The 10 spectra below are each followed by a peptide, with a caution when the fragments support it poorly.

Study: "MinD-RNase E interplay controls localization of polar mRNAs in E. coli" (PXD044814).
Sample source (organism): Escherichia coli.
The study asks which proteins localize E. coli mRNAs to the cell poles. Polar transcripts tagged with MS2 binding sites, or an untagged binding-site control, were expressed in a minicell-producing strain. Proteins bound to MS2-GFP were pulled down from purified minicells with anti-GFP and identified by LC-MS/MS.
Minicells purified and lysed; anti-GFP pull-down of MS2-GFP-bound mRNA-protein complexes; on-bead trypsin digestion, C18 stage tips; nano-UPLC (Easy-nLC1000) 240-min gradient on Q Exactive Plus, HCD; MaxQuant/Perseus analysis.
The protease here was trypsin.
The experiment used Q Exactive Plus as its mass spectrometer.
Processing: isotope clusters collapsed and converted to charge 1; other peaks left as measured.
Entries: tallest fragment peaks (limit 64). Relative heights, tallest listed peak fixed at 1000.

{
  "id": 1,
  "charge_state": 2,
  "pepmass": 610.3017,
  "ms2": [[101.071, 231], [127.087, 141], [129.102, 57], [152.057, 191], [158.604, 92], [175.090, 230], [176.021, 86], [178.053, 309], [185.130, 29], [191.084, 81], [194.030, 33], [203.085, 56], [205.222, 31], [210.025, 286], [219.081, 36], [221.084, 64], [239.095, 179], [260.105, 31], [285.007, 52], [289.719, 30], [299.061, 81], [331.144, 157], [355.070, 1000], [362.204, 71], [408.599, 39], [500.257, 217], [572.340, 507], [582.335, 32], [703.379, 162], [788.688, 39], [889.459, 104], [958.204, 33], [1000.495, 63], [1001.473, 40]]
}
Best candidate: AMQWMPISQK [confident]
PTMs: none
Elemental formula: C54H86N14O14S2
Order not fixed by the main ion series: A1-M2, P6-I7, S8-K10
Peak identities:
y(5): 572.340
imm(Q): 101.071
a(2): 175.090
y(8)-H2O^2: 500.257
y(6): 703.379
b(3): 331.144
y(7): 889.459
y(3): 362.204
y(8)-NH3: 1000.495
y(1)-H2O: 129.102
b(2): 203.085

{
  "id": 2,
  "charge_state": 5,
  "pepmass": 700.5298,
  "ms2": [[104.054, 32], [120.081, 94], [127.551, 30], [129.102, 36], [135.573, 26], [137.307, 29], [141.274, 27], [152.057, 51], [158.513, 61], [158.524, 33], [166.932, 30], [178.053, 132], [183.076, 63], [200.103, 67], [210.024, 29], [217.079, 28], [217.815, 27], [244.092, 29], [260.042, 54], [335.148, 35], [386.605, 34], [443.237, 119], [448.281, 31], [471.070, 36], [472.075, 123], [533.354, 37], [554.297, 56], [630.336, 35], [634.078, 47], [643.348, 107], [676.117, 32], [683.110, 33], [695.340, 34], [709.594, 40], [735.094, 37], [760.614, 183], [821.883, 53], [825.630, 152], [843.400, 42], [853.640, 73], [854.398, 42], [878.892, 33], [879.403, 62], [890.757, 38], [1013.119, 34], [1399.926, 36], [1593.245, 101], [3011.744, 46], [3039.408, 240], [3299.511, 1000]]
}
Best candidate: AQDFTTFKDGQTAMSIHVMQGERELVQDC[+57.0215]R [tentative]
Peak identities:
y(28): 3299.511
imm(F): 120.081
b(2): 200.103
b(2)-NH3: 183.076
y(2): 335.148
y(11)^2: 695.340
imm(M): 104.054
y(3)-NH3^2: 217.079

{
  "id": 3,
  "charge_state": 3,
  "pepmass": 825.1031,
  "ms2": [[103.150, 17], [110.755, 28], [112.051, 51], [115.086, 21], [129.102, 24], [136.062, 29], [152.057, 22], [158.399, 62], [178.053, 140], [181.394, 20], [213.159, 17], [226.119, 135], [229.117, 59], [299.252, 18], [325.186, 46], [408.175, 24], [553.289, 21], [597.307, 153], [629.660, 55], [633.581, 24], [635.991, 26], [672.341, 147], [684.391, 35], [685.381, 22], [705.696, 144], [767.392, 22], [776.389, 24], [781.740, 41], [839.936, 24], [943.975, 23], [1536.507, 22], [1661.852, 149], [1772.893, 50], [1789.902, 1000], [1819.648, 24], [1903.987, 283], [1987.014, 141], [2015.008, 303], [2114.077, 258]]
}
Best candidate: KLKVYAGNEHNHAAQQPQVLDI [fairly confident]
PTMs: none
Elemental formula: C109H173N33O33
Order not fixed by the main ion series: K1-A14, L20-I22
Peak identities:
b(16): 1789.902
b(18): 2015.008
b(19): 2114.077
b(15): 1661.852
a(18): 1987.014
internal-QP: 226.119
y(2)-H2O: 229.117
b(16)-NH3: 1772.893
internal-PQV: 325.186
y(6): 684.391
b(17)^2: 943.975
b(14)^2: 767.392
internal-VL: 213.159

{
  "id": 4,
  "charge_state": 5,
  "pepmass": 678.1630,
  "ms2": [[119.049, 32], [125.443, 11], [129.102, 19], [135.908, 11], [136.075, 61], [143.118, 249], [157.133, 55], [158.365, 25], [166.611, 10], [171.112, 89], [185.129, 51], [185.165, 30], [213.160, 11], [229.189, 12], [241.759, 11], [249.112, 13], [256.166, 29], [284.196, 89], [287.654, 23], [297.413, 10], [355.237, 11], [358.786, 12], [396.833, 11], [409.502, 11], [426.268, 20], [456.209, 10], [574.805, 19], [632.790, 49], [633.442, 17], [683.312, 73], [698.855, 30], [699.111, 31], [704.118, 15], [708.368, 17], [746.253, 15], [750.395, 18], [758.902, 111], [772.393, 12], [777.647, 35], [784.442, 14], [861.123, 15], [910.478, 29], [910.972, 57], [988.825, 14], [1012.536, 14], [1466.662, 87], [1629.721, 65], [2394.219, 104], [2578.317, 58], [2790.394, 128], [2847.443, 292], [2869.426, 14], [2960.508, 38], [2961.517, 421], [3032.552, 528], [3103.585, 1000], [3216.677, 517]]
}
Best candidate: GIIAALGPDGKPSRIVVIYTTGSQATMDERNR [fairly confident]
PTMs: none
Elemental formula: C145H244N44O47S
Order not fixed by the main ion series: G1-I2, L6-K11, P12-I18, G22-D28, E29-R32
Peak identities:
y(29): 3103.585
y(28): 3032.552
y(30): 3216.677
y(27): 2961.517
a(2): 143.118
y(21): 2394.219
b(2): 171.112
b(3): 284.196
y(13): 1466.662
y(12)^2: 683.312
y(14): 1629.721
imm(Y): 136.075
internal-IA-CO: 157.133
internal-IA: 185.129
y(11)^2: 632.790
internal-IV-CO: 185.165
internal-IAA: 256.166
y(4)^2: 287.654
b(5): 426.268
b(4): 355.237
internal-IV: 213.160

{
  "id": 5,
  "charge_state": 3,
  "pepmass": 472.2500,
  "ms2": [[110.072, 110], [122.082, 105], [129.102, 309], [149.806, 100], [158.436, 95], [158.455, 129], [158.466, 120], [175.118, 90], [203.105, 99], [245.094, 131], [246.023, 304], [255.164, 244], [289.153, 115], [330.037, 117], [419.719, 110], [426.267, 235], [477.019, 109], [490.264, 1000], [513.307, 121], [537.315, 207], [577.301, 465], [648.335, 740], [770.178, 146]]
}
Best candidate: TKHAVTEASPM[+15.9949]VK [fairly confident]
PTMs: oxidation on M11
Elemental formula: C60H103N17O20S
Order not fixed by the main ion series: T1-V5, T6-E7, P10-K13
Peak identities:
y(4): 490.264
y(6): 648.335
y(5): 577.301
y(1)-H2O: 129.102
y(4)-CH4SO: 426.267
b(5): 537.315
internal-PM[+15.9949]: 245.094
y(5)^2: 289.153
b(8)^2: 419.719
imm(H): 110.072

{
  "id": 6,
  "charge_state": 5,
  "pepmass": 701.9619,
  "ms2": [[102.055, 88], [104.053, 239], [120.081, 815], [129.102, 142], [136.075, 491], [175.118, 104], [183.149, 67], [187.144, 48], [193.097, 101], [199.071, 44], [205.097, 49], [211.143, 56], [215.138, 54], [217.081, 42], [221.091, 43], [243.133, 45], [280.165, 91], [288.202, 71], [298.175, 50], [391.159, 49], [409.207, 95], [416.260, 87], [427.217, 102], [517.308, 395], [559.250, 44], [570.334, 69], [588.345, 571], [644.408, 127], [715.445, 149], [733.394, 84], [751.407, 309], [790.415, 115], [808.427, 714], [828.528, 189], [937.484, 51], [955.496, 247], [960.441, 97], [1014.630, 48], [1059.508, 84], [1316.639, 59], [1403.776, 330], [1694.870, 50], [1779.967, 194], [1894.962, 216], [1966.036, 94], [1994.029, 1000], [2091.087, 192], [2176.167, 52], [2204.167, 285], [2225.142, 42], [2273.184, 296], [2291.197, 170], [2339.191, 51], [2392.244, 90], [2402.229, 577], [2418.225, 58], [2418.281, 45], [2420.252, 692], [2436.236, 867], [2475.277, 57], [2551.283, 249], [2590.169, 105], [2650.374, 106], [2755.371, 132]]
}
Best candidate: GMLKGQESEVTGVKIHAEVPLSEMFGYATQLR [confident]
PTMs: none
Elemental formula: C154H249N41O48S2
Order not fixed by the main ion series: G1-E9, T11-V13, K14-H16, A17-E18
Peak identities:
b(19): 1994.029
imm(F): 120.081
y(7): 808.427
b(23): 2420.252
b(23)-H2O: 2402.229
y(5): 588.345
imm(Y): 136.075
y(4): 517.308
y(6): 751.407
b(22)-H2O: 2273.184
b(21): 2204.167
b(24): 2551.283
y(8): 955.496
imm(M): 104.053
b(18): 1894.962
b(20): 2091.087
b(22): 2291.197
b(26): 2755.371
y(7)-H2O: 790.415
y(1): 175.118
internal-PLSE: 427.217
internal-GY-CO: 193.097
b(9): 960.441
a(19): 1966.036
internal-PLS-H2O: 280.165
a(23): 2392.244
imm(E): 102.055
y(3): 416.260
y(6)-H2O: 733.394
b(10): 1059.508
y(2): 288.202
y(5)-H2O: 570.334
internal-PL-CO: 183.149
b(13): 1316.639
internal-PL: 211.143
a(21): 2176.167
y(8)-H2O: 937.484
internal-PLS: 298.175
b(16): 1694.870
internal-FG: 205.097
internal-ES-H2O: 199.071
internal-GY: 221.091
internal-ES: 217.081

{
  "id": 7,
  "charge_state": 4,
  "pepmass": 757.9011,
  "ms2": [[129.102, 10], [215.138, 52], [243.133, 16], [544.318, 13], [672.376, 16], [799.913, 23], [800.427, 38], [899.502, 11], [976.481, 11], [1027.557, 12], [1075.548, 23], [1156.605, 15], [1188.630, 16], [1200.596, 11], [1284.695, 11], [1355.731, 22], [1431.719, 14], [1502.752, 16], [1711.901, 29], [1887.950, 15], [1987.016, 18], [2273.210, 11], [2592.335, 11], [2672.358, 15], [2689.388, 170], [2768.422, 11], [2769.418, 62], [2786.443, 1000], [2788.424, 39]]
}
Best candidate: ELPPEERPAAGAVINEAKEQVQQALNAR [fairly confident]
PTMs: none
Elemental formula: C129H214N40O44
Order not fixed by the main ion series: E1-L2, E5-V13, N15-E16, A24-R28
Peak identities:
y(26): 2786.443
y(25): 2689.388
y(26)-NH3: 2769.418
a(2): 215.138
y(7): 800.427
y(15): 1711.901
y(14)^2: 799.913
y(12): 1355.731
y(6): 672.376
b(2): 243.133
y(25)-NH3: 2672.358
y(10): 1156.605
y(5): 544.318
y(9): 1027.557
b(12)-H2O: 1200.596
y(24): 2592.335
y(26)-H2O: 2768.422
y(11): 1284.695
y(8): 899.502

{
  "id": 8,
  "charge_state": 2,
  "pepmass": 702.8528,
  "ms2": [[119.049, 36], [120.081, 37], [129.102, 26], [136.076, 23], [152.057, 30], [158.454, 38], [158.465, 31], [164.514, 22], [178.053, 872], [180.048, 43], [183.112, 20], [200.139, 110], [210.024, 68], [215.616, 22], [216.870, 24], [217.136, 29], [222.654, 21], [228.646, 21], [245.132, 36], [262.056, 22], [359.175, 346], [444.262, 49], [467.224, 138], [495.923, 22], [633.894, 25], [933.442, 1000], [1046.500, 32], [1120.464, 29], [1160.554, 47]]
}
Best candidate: IMNIPGSEVTGMR [fairly confident]
PTMs: none
Elemental formula: C58H101N17O19S2
Order not fixed by the main ion series: I1-M2, P5-R13
Peak identities:
y(9): 933.442
b(3): 359.175
y(9)^2: 467.224
y(11): 1160.554
b(2): 245.132
a(2): 217.136

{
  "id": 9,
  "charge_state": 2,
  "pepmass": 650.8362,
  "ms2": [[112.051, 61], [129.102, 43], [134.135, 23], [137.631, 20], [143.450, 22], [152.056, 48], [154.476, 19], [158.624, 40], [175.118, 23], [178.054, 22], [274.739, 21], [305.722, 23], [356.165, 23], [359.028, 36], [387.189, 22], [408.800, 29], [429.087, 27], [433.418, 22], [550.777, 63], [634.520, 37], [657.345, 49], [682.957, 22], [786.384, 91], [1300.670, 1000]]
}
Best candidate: LSADKEGWAPAR [fairly confident]
PTMs: none
Elemental formula: C57H89N17O18
Order not fixed by the main ion series: L1-S2, A3-D4, G7-A11
Peak identities:
y(7): 786.384
y(10)^2: 550.777
y(6): 657.345
y(1): 175.118
b(4): 387.189

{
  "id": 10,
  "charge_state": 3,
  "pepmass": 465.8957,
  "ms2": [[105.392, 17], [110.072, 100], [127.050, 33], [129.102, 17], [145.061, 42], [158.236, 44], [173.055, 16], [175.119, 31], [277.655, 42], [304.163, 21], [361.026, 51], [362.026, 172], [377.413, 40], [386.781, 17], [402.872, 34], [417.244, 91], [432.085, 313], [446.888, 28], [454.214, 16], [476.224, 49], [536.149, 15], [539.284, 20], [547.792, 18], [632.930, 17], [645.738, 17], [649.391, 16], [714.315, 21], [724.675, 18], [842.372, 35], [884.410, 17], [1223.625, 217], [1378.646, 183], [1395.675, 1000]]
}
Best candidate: GDEARANQHLER [confident]
PTMs: none
Elemental formula: C55H90N22O21
Order not fixed by the main ion series: A4-N7
Peak identities:
prec: 1395.675
y(10): 1223.625
imm(H): 110.072
y(3): 417.244
y(4)^2: 277.655
a(2): 145.061
b(8): 842.372
y(1): 175.119
y(11)^3: 446.888
y(2): 304.163
b(7): 714.315
y(9)-NH3^2: 539.284
y(9)^2: 547.792
b(2): 173.055